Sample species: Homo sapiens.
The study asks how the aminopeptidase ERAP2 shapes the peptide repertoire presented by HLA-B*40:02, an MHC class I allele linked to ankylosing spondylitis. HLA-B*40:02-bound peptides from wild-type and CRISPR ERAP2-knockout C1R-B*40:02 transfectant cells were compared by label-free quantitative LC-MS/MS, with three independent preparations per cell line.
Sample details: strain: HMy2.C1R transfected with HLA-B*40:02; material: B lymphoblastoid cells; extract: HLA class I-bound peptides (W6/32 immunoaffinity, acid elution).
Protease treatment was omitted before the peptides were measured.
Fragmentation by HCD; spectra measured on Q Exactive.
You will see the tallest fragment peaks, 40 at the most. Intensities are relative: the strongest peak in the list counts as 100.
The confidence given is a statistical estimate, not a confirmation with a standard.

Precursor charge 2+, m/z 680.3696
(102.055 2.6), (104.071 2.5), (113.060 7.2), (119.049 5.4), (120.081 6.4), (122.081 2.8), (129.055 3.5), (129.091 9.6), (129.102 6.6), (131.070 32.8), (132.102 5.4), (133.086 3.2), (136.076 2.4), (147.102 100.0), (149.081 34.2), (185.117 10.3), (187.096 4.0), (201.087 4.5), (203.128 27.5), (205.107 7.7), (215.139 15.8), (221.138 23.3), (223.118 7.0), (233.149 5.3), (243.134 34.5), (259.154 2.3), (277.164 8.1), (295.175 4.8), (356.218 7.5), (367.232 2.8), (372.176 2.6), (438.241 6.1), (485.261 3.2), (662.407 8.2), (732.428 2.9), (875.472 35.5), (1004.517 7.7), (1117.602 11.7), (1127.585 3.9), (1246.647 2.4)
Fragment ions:
ion	m/z
y7	875.47
b2	243.13
a2	215.14
y9	1117.60
y8	1004.52
b3	356.22
F immonium	120.08
y7++	438.24
y1	132.10
y2	233.15
b9	1127.59
b4	485.26
E immonium	102.06
internal ELE	372.18
y10	1246.65
Peptide call: IELEPNRQFTL
Estimated probability: 99%
Modifications: none
Calculated monoisotopic mass: 1358.7194 Da
Mass error: +3.8 ppm
Cleavages seen: 6 of 10
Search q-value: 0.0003
Precursor neutral mass: 1358.725 Da
Order not fixed by the main ion series: P5-F9